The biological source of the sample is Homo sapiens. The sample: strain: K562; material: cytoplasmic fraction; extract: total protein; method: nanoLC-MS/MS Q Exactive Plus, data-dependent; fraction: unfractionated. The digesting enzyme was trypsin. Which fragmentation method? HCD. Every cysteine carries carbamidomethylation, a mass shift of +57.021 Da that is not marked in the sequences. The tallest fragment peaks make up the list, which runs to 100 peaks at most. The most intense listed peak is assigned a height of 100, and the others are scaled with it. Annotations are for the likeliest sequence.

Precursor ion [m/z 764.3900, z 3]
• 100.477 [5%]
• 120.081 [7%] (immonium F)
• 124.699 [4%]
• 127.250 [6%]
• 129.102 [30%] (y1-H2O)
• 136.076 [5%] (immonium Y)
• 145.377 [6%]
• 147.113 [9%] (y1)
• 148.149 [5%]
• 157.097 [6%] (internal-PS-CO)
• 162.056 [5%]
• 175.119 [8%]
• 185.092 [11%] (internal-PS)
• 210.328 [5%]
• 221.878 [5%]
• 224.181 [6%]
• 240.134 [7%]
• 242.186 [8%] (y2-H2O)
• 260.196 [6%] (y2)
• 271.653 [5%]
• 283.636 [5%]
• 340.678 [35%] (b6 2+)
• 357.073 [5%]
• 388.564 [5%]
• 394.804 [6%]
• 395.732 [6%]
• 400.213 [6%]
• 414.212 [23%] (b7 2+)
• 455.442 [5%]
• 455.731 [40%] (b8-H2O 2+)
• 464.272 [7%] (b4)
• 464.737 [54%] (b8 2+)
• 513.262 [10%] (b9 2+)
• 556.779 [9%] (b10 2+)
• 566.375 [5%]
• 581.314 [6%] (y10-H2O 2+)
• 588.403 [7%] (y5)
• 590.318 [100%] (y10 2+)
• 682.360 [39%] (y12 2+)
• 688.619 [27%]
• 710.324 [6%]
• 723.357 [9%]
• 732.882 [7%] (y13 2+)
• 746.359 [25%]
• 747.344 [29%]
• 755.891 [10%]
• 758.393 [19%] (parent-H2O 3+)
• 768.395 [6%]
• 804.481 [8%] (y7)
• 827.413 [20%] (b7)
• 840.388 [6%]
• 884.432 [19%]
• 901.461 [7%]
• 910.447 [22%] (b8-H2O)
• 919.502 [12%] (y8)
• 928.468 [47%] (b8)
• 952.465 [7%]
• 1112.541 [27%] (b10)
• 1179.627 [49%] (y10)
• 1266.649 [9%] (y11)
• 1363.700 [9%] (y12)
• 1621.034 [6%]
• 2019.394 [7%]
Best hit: ARVHTDFTPSPYDTDSLKIK, fair or ARVHTDFTPSPYDTDSLKLK, speculative
The I/L forms fit the peaks equally well.
Measured neutral mass: 2290.148 Da